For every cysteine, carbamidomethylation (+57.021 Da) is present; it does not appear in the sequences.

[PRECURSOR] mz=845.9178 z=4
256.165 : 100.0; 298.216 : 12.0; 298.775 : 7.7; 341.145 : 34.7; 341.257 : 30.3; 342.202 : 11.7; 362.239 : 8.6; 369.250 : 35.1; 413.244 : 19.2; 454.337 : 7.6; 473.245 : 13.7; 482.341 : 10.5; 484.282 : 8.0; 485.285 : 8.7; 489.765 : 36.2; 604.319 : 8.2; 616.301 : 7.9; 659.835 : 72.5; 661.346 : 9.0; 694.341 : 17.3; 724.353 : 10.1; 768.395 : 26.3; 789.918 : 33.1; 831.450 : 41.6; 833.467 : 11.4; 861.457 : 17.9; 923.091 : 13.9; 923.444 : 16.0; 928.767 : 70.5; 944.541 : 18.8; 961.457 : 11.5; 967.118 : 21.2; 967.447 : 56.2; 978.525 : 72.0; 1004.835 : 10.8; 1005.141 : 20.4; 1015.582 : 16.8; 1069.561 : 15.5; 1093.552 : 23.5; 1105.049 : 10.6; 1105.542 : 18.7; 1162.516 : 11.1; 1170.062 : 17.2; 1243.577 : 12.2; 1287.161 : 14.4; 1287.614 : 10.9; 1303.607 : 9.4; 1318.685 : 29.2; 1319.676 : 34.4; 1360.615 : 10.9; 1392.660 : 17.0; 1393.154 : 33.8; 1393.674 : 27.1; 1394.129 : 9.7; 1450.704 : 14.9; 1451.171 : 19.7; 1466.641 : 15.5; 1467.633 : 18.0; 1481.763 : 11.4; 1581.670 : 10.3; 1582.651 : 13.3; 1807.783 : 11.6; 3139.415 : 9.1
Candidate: LAALLDPDSFEEFDKELEPQDPLGFSDSKK, 0.90
Modified residues: none
Elemental formula: C152H230N34O53
Calculated mass: 3379.6347 Da
Bond coverage: 11 of 29
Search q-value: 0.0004
Taxon: Myxococcus xanthus
Order not shown by the fragments: L1-A3, P7-E11, E12-L17, P19-Q20, P22-L23, G24-D27, S28-K30
Peak annotations:
256.165 → b_3
341.145 → int. PQD
341.257 → a_4
342.202 → int. LLD
362.239 → y_3
369.250 → b_4
454.337 → a_5
482.341 → b_5
489.765 → y_9²⁺
659.835 → y_12²⁺
694.341 → y_6-NH3
724.353 → y_13²⁺
768.395 → y_7
928.767 → y_24³⁺
967.118 → y_25³⁺
967.447 → y_25³⁺+i
978.525 → y_9
1093.552 → y_10
1105.049 → y_19²⁺
1105.542 → y_19²⁺+i
1318.685 → y_12
1392.660 → y_24²⁺
1393.154 → y_24²⁺+i

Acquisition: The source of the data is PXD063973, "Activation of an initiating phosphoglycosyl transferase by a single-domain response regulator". Sample origin: Myxococcus xanthus DK 1622. The study asks how the phosphorylated single-domain response regulator EpsW activates exopolysaccharide biosynthesis in Myxococcus xanthus. It compares whole-cell proteomes of an epsW deletion mutant and wild type, and uses MiniTurbo proximity labelling (mTurbo-EpsW versus an sfGFP-mTurbo control) in wild type, difE and difD difG mutant backgrounds to find EpsW interaction partners. Sample conditions: strain: DK1622 background; material: cells. Protease used: trypsin. Acquisition: HCD on Orbitrap Exploris 480.